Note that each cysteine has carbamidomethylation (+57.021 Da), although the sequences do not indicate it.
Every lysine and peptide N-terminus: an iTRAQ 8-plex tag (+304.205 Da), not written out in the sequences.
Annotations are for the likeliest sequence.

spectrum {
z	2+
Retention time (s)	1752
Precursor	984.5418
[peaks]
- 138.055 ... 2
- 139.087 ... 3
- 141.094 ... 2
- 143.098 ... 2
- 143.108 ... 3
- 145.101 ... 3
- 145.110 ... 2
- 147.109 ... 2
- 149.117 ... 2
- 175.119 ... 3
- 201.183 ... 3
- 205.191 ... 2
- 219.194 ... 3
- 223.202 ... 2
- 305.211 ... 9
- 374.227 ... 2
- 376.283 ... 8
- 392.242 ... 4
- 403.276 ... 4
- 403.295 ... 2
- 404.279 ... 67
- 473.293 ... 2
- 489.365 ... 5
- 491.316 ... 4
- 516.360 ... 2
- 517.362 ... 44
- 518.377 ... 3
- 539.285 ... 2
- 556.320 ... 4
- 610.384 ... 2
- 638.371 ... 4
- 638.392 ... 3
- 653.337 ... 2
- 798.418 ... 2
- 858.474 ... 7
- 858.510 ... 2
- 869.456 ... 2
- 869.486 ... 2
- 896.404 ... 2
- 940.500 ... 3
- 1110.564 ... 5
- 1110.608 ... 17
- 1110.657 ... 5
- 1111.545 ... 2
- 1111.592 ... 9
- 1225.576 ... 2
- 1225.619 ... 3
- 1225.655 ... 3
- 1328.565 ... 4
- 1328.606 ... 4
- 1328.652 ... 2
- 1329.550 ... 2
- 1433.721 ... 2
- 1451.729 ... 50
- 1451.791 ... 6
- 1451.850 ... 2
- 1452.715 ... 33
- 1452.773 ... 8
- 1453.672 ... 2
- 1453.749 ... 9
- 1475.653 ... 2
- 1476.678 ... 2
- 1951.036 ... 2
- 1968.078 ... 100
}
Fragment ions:
175.119 y1
556.320 y5
798.418 y7
869.456 y8
940.500 y9
1110.608 y11
1225.619 y12
1451.729 y14
404.279 b1
517.362 b2
858.474 b5
539.285 y5-NH3
653.337 y6-NH3
1433.721 y14-H2O
376.283 a1
489.365 a2
1968.078 prec
305.211 whole tag
Ranked matches:
1) VIPEDGLAAQNPANVR 0.99
Elemental formula: C78[13C]7H142N25[15N]O27; Mass error: -2.7 ppm; Source protein: 2-oxoglutarate dehydrogenase complex component E1 (OGDH, A0ABI7XWC9); Residues: 1076-1091; Measured neutral mass: 1967.069 Da; Order not shown by the fragments: P3-E4, G6-L7, Q10-N11, P12-V15

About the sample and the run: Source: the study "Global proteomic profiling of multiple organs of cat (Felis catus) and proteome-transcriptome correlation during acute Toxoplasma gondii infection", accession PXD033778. The sample was taken from Felis catus. Experimental condition: time: 7 days post-infection. Proteins were proteolysed with trypsin. Run on TripleTOF 5600.